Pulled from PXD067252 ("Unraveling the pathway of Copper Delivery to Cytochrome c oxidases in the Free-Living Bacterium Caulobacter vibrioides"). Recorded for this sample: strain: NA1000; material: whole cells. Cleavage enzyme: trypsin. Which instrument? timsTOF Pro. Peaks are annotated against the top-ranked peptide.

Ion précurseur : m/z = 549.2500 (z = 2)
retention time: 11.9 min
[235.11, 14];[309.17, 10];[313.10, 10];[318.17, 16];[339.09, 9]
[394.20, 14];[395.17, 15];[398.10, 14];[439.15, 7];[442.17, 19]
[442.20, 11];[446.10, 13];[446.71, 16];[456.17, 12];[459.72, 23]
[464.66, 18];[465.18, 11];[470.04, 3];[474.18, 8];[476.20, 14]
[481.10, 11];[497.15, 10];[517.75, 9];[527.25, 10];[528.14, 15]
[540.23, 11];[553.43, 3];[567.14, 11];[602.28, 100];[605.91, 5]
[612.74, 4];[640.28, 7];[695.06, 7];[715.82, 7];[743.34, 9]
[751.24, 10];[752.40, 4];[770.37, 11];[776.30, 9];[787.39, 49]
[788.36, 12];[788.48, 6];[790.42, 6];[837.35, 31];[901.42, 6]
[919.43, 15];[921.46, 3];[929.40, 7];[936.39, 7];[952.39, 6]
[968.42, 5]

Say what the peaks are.
y5	602.28
y7	787.39
y7++	394.20
b7	837.35
b8++	476.20
y7-NH3	770.37
internal-PDEN	456.17

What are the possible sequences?
YM[Oxidation]GKPDENK, probability 0.98

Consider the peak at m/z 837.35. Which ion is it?
The ion observed at m/z 837.35 is b7. It represents the first 7 residues (YMGKPDE), charge 1+.

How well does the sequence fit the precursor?
With a calculated m/z of 549.2502, the error comes to -0.4 ppm.

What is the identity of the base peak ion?
It is y5 at m/z 602.28: the last 5 residues (PDENK), charge 1+.

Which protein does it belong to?
Xaa-pro dipeptidyl-peptidase (CCNA_02237, A0A0H3CBJ5), residues 643 to 651.